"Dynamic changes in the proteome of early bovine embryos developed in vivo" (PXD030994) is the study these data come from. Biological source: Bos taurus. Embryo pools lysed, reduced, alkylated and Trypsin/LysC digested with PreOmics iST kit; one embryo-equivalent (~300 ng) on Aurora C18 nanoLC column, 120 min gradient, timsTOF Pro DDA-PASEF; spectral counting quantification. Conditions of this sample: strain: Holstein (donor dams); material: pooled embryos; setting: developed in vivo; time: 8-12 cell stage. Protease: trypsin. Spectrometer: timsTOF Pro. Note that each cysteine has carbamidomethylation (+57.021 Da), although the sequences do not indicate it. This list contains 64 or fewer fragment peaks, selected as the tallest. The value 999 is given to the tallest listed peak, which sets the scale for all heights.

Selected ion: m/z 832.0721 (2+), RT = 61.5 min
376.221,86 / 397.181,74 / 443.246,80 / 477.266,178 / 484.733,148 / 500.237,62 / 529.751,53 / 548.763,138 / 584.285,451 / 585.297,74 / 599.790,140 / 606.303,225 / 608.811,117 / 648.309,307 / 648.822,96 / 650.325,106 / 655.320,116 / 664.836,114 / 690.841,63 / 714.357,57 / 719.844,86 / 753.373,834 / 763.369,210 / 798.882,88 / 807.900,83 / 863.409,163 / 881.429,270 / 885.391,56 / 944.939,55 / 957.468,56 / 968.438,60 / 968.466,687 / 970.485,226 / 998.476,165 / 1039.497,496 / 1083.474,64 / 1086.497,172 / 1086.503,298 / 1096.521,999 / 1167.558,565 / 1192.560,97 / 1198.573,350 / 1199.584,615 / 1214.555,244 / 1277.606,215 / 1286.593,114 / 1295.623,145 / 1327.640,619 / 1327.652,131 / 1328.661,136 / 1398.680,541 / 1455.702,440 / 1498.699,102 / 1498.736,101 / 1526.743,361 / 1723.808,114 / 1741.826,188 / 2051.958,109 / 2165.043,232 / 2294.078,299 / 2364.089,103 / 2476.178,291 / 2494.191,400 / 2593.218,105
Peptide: unassigned
Neutral mass: 1662.130 Da
Several fragments fit a peptide of similar m/z: LSELDDRADALQAGASQFETSAAK (3+), giving 376.221 is y4+, 443.246 is b4+, 477.266 is y5+, 753.373 is y7+, 968.466 is y9+, 1086.503 is b10+, 1096.521 is y11+, 1167.558 is y12+, 1199.584 is b11+, 1295.623 is y13+, 1327.652 is b12+, 1398.680 is b13+, 1455.702 is b14+, 1526.743 is b15+, 1741.826 is b17+, 2051.958 is y20+, 2165.043 is y21+, 2294.078 is y22+